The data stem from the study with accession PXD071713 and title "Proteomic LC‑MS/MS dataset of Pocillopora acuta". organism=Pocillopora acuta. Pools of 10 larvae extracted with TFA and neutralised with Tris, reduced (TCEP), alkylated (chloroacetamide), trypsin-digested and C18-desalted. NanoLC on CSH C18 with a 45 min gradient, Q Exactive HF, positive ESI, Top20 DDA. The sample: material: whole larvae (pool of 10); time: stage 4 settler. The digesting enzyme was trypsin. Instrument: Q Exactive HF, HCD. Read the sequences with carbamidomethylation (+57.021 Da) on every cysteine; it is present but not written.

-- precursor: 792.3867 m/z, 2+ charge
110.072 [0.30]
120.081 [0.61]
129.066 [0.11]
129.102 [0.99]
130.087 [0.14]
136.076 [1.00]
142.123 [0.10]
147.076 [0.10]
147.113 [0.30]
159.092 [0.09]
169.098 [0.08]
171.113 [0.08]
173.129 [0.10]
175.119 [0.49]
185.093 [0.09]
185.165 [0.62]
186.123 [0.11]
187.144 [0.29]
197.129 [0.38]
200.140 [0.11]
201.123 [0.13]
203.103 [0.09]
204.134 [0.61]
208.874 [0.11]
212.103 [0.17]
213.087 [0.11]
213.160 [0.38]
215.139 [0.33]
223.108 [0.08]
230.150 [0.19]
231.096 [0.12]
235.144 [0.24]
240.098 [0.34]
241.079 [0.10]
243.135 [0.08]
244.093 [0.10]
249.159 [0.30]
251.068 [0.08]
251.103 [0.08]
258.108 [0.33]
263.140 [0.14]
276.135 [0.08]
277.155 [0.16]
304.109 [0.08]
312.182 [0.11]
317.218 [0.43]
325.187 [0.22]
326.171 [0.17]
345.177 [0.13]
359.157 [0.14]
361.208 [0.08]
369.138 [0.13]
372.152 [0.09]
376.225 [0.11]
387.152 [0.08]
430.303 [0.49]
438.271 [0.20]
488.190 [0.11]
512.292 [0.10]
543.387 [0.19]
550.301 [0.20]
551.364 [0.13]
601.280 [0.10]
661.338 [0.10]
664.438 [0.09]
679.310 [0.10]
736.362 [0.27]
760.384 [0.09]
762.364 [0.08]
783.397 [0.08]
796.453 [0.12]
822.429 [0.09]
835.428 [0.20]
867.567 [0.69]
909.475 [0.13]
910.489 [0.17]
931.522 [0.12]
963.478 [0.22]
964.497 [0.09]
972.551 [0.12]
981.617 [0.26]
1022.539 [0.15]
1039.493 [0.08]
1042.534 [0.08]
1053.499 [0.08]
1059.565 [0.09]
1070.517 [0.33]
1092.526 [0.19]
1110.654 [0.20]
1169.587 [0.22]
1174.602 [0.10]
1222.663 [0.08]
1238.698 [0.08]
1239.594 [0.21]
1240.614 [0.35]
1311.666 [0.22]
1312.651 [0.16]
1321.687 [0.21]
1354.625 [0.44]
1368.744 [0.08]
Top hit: TKDFEQVADFIDR
Estimated probability: 0.99
Other possibilities: none found
Elemental formula: C70H106N18O24 | Calculated mass: 1582.7627 Da | Mass error: -2.5 ppm | Cleavages seen: 7 of 12 | Observed mass: 1582.759 Da | Order not shown by the fragments: T1-K2, E5-Q6, A8-D9, F10-D12
Peak annotations: imm. F 120.081, y1 175.119, b2 230.150, b3 345.177, y4 550.301, y6 736.362, y7 835.428, y9 1092.526, y10 1239.594, y11 1354.625
Probable co-eluting peptide: ITEQENPNLIILGK [z=2] - y1 147.113, y2 204.134, b2 215.139, y3 317.218, y4 430.303, y5 543.387, b5 601.280, y8 867.567, y10 1110.654